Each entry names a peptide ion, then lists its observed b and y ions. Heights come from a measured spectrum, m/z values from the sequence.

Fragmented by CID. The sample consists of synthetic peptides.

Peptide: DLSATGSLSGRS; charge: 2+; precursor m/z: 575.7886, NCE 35
229.118 : 25% b2
262.151 : 5% y2
303.664 : 1% y6^2
316.150 : 17% b3
319.172 : 50% y3
332.175 : 1% y7^2
382.698 : 2% y8^2
387.187 : 10% b4
406.204 : 77% y4
418.217 : 3% y9^2
461.733 : 57% y10^2
488.235 : 45% b5
518.275 : 4% y11^2
519.289 : 33% y5
523.267 : 92% b11^2
545.257 : 17% b6
606.321 : 30% y6
632.289 : 16% b7
663.342 : 100% y7
745.373 : 32% b8
764.390 : 74% y8
832.405 : 37% b9
835.427 : 37% y9
889.426 : 3% b10
922.459 : 63% y10
1035.543 : 1% y11
1045.527 : 2% b11

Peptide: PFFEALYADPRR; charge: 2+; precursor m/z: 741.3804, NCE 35
245.128 : 3% b2
331.220 : 1% y2
389.204 : 1% y6^2
392.197 : 5% b3
428.273 : 100% y3
445.746 : 1% y7^2
481.264 : 4% y8^2
521.239 : 9% b4
543.300 : 5% y4
545.786 : 1% y9^2
592.277 : 13% b5
614.337 : 4% y5
619.320 : 5% y10^2
654.325 : 1% b11^2
692.854 : 3% y11^2
705.361 : 24% b6
777.400 : 7% y6
868.424 : 18% b7
890.484 : 4% y7
939.461 : 12% b8
961.521 : 7% y8
1054.488 : 80% b9
1090.564 : 1% y9
1151.541 : 1% b10
1237.632 : 1% y10
1307.642 : 7% b11
1384.701 : 1% y11

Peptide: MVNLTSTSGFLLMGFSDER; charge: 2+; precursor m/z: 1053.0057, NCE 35
304.162 : 5% y2
345.159 : 3% b3
419.188 : 3% y3
458.243 : 3% b4
506.221 : 16% y4
534.263 : 1% y9^2
559.291 : 5% b5
636.308 : 1% y11^2
646.323 : 2% b6
653.289 : 13% y5
679.824 : 1% y12^2
710.310 : 100% y6
730.348 : 2% y13^2
747.371 : 3% b7
773.864 : 2% y14^2
824.388 : 2% y15^2
834.403 : 4% b8
841.351 : 67% y7
880.930 : 1% y16^2
891.424 : 3% b9
937.951 : 11% y17^2
954.435 : 65% y8
987.485 : 2% y18^2
1038.492 : 11% b10
1067.519 : 35% y9
1151.577 : 22% b11
1214.587 : 16% y10
1264.661 : 38% b12
1271.609 : 45% y11
1358.641 : 30% y12
1395.701 : 40% b13
1452.723 : 11% b14
1459.689 : 16% y13
1546.721 : 28% y14
1599.791 : 18% b15
1647.768 : 15% y15
1686.823 : 4% b16
1760.852 : 3% y16
1801.850 : 4% b17
1930.892 : 4% b18

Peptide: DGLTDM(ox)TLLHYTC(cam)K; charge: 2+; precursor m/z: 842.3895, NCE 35
286.140 : 3% b3
307.143 : 10% y2
387.187 : 4% b4
408.191 : 18% y3
502.214 : 5% b5
518.268 : 2% y8^2
557.266 : 2% b10^2
571.254 : 38% y4
591.786 : 14% y9^2
638.798 : 1% b11^2
649.250 : 9% b6
649.299 : 9% y10^2
689.321 : 2% b12^2
699.823 : 41% y11^2
708.313 : 65% y5
750.297 : 4% b7
756.365 : 12% y12^2
769.337 : 3% b13^2
784.876 : 100% y13^2
821.397 : 40% y6
863.382 : 6% b8
934.482 : 21% y7
976.466 : 13% b9
1035.529 : 19% y8
1113.525 : 31% b10
1182.565 : 21% y9
1276.588 : 19% b11
1297.592 : 13% y10
1377.635 : 16% b12
1398.639 : 10% y11
1511.723 : 1% y12
1537.666 : 8% b13

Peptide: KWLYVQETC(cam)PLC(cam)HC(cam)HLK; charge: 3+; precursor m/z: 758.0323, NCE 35
260.197 : 1% y2
279.147 : 1% y4^2
296.168 : 1% b4^2
315.182 : 2% b2
347.676 : 1% y5^2
397.256 : 2% y3
427.692 : 3% y6^2
428.266 : 4% b3
474.253 : 1% b7^2
484.234 : 2% y7^2
532.760 : 11% y8^2
557.286 : 4% y4
591.329 : 3% b4
604.792 : 3% b9^2
612.775 : 8% y9^2
653.318 : 3% b10^2
663.299 : 9% y10^2
690.397 : 8% b5
694.345 : 9% y5
709.860 : 9% b11^2
727.820 : 5% y11^2
791.850 : 6% y12^2
818.456 : 3% b6
841.384 : 16% y13^2
854.376 : 8% y6
858.405 : 3% b13^2
922.916 : 31% y14^2
938.421 : 4% b14^2
947.499 : 5% b7
967.460 : 3% y7
979.458 : 52% y15^2
1006.950 : 7% b15^2
1048.546 : 2% b8
1063.492 : 17% b16^2
1064.513 : 25% y8
1072.497 : 100% y16^2
1208.577 : 3% b9
1224.543 : 3% y9
1305.630 : 1% b10
1325.591 : 3% y10
1418.714 : 1% b11
1454.634 : 1% y11
1578.744 : 1% b12
1582.692 : 1% y12
1681.761 : 1% y13
1844.824 : 1% y14

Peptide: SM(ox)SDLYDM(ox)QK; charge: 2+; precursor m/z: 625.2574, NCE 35
235.075 : 22% b2
275.171 : 2% y2
322.107 : 5% b3
407.194 : 1% y6^2
422.207 : 18% y3
437.134 : 14% b4
464.708 : 1% y7^2
508.224 : 1% y8^2
537.234 : 48% y4
550.218 : 21% b5
581.741 : 8% y9^2
700.297 : 67% y5
713.281 : 16% b6
813.381 : 28% y6
828.308 : 11% b7
928.408 : 23% y7
975.343 : 4% b8
1015.440 : 100% y8
1103.402 : 6% b9
1162.475 : 1% y9